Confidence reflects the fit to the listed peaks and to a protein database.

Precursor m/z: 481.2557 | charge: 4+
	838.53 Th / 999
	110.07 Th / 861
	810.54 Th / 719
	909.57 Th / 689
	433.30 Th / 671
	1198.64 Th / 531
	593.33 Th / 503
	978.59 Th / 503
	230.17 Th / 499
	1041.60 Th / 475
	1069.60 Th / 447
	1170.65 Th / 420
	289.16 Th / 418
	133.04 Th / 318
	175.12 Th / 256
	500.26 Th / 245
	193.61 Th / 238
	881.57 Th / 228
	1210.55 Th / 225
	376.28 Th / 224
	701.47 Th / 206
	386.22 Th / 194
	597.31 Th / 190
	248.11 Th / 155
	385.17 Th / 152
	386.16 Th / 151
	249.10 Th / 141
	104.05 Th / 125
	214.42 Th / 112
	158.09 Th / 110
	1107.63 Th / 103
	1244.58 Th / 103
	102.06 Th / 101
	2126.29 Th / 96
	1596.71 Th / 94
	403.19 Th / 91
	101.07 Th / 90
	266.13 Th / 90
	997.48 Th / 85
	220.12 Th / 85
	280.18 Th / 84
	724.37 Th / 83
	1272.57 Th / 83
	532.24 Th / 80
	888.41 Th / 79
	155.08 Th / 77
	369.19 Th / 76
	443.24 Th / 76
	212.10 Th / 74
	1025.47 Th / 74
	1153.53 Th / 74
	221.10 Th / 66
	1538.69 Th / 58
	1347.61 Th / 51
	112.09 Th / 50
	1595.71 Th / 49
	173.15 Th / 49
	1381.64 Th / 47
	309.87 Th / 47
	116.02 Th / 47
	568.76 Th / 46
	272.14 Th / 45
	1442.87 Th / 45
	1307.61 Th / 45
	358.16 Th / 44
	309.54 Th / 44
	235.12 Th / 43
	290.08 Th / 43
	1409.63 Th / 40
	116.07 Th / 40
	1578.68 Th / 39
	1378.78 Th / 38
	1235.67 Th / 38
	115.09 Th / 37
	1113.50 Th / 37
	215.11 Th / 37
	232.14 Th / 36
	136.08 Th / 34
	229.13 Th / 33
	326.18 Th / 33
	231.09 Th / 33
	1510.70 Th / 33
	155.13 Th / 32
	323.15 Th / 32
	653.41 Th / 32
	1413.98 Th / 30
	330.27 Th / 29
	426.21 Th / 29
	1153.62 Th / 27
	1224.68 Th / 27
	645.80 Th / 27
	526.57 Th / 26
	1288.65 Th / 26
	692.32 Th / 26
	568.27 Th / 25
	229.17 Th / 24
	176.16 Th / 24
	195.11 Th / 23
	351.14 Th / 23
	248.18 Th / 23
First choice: [TMT6plex]-K[TMT6plex]NHAC[Carbamidomethyl]EMC[Carbamidomethyl]GK[TMT6plex], near certain
Modifications: a TMT 6/10/11-plex tag on the N-terminus, a TMT 6/10/11-plex tag on K1, carbamidomethylation on C5, carbamidomethylation on C8 and a TMT 6/10/11-plex tag on K10
Theoretical neutral mass: 1920.9941 Da
Mass error: -0.2 ppm
Matched intensity: 56%
Cleavages seen: 8 of 9
Identified fragments: b3 = 838.53; Imm-H = 110.07; a3 = 810.54; b4 = 909.57; y2 = 433.30; b6 = 1198.64; y3 = 593.33; cleaved tag = 230.17; a5 = 1041.60; b5 = 1069.60; a6 = 1170.65; Imm-C(cam) = 133.04; a4 = 881.57; y1 = 376.28; b2 = 701.47; Imm-M = 104.05; Imm-E = 102.06; b3³⁺ = 280.18; y4 = 724.37; internal C[Carbamidomethyl]E = 290.08; internal NHA = 323.15

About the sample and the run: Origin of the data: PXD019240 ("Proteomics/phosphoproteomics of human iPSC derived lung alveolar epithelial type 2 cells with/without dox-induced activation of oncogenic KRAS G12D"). Source organism: Homo sapiens. Proteins were subjected to digestion with trypsin. These spectra were measured on Q Exactive HF-X. Fragments with a clear isotope pattern were recalculated as singly charged ions.